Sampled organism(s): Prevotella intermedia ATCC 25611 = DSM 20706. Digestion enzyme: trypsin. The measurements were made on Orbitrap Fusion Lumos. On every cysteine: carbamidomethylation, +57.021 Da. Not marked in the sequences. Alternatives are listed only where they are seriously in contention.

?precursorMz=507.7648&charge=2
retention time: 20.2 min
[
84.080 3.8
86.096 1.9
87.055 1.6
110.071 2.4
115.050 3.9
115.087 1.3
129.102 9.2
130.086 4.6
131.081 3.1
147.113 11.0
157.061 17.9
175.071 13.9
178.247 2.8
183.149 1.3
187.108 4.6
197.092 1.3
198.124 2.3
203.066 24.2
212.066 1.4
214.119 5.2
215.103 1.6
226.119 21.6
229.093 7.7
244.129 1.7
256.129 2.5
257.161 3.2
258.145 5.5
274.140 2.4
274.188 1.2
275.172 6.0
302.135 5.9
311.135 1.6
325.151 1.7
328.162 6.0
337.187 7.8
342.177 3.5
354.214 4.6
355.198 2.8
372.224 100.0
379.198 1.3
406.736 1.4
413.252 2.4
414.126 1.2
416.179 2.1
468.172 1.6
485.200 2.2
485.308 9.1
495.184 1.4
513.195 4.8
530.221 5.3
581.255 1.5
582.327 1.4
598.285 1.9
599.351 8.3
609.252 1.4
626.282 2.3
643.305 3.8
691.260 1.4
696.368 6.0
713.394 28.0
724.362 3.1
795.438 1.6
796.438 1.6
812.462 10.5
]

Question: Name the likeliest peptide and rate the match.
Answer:
1. SDVNNIPQK - firm

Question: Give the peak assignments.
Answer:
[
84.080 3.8 immonium K-NH3
86.096 1.9 immonium L/I
87.055 1.6 immonium N
110.071 2.4 ?
115.050 3.9 ?
115.087 1.3 ?
129.102 9.2 y1-H2O
130.086 4.6 y1-NH3
131.081 3.1 ?
147.113 11.0 y1
157.061 17.9 ?
175.071 13.9 a2
178.247 2.8 ?
183.149 1.3 ?
187.108 4.6 DV-CO internal
197.092 1.3 ?
198.124 2.3 PQ-CO internal
203.066 24.2 b2
212.066 1.4 ?
214.119 5.2 VN internal
215.103 1.6 DV internal
226.119 21.6 PQ internal
229.093 7.7 NN internal
244.129 1.7 ?
256.129 2.5 ?
257.161 3.2 y2-H2O
258.145 5.5 y2-NH3
274.140 2.4 a3
274.188 1.2 ?
275.172 6.0 y2
302.135 5.9 b3
311.135 1.6 ?
325.151 1.7 ?
328.162 6.0 VNN internal
337.187 7.8 ?
342.177 3.5 NNI internal
354.214 4.6 y3-H2O
355.198 2.8 y3-NH3
372.224 100.0 y3
379.198 1.3 ?
406.736 1.4 y7++
413.252 2.4 ?
414.126 1.2 ?
416.179 2.1 b4
468.172 1.6 ?
485.200 2.2 ?
485.308 9.1 y4
495.184 1.4 ?
513.195 4.8 b5-NH3
530.221 5.3 b5
581.255 1.5 ?
582.327 1.4 y5-NH3
598.285 1.9 ?
599.351 8.3 y5
609.252 1.4 ?
626.282 2.3 b6-NH3
643.305 3.8 b6
691.260 1.4 ?
696.368 6.0 y6-NH3
713.394 28.0 y6
724.362 3.1 ?
795.438 1.6 y7-NH3
796.438 1.6 y7-NH3 isotope
812.462 10.5 y7
]